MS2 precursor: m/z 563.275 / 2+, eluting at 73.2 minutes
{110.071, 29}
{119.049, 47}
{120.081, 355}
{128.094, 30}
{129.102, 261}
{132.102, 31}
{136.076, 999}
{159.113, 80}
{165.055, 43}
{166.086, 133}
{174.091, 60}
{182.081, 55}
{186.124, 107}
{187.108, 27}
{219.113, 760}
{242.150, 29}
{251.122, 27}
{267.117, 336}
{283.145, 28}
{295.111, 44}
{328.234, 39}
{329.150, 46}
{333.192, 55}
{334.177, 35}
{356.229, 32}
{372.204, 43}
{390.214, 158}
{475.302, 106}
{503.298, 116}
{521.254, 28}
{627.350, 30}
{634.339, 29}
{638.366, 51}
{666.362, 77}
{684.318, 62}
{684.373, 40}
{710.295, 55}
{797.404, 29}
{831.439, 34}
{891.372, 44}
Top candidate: YMFGKGIYF (99%)
Modified residues: none | Formula: C57H76N10O12S | Calculated monoisotopic mass: 1124.5365 Da | Matched intensity: 54% | Cleavages seen: 6 of 8
Peaks accounted for:
* 136.076 = imm Y
* 120.081 = imm F
* 267.117 = a2
* 390.214 = int FGKG
* 166.086 = y1
* 186.124 = int GK
* 684.318 = b6
* 333.192 = int FGK
* 329.150 = y2
* 295.111 = b2
* 684.373 = y6
* 334.177 = y6-17(2+)
* 831.439 = y7
* 356.229 = int GKGI
* 627.350 = y5
* 797.404 = b7

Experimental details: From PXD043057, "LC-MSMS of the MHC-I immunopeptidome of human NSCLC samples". Sampled organism(s): Homo sapiens. Conditions of this sample: material: lung tumor tissue; clinical group: non-small cell lung carcinoma; extract: MHC class I immunoprecipitation (W6/32), eluted peptides. The samples were not digested with a protease. The instrument used was orbitrap.